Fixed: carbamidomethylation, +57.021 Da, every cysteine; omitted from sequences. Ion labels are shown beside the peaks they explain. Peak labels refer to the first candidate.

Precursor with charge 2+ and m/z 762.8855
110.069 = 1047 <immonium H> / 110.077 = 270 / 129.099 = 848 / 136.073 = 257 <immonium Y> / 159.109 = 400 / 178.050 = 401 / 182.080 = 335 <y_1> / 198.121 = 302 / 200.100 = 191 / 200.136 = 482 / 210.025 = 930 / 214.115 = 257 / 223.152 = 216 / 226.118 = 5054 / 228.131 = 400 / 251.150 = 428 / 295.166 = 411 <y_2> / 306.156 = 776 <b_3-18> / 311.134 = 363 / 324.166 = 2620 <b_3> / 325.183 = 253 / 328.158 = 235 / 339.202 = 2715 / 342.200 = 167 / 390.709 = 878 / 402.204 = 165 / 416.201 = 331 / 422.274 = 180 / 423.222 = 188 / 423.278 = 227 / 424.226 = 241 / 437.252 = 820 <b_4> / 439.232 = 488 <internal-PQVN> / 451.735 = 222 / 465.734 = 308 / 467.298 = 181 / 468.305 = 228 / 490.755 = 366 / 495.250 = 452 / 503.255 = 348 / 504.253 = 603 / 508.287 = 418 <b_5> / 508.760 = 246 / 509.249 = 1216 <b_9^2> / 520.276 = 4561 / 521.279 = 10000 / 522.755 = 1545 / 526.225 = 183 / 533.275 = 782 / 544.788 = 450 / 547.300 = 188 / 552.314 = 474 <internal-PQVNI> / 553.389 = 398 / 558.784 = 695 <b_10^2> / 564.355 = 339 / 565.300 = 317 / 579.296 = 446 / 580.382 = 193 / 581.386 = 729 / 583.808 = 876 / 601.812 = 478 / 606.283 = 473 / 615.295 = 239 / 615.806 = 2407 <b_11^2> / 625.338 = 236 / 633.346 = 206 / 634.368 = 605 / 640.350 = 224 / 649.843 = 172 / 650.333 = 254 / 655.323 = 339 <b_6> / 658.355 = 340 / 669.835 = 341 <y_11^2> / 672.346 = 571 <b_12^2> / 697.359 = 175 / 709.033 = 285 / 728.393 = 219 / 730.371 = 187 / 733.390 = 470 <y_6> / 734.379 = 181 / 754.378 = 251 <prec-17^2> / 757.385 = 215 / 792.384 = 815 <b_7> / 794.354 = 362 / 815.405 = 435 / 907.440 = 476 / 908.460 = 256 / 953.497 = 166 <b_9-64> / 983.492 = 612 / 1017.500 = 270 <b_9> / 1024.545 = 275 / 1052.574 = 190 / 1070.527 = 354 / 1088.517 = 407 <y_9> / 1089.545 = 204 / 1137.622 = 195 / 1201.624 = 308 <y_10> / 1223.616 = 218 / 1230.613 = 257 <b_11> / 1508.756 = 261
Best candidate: SVHIAM[+15.9949]HPQVNIY
ID confidence: 0.99
Chemical formula: C68H105N19O19S; Calculated mass: 1523.7555 Da; Mass error: +0.6 ppm; Bond coverage: 10 of 12

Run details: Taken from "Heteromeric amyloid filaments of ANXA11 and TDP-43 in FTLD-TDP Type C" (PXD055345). The specimen is from Homo sapiens. Proteins were proteolysed with chymotrypsin. Fragmentation was carried out by HCD, with Q Exactive Plus as the instrument.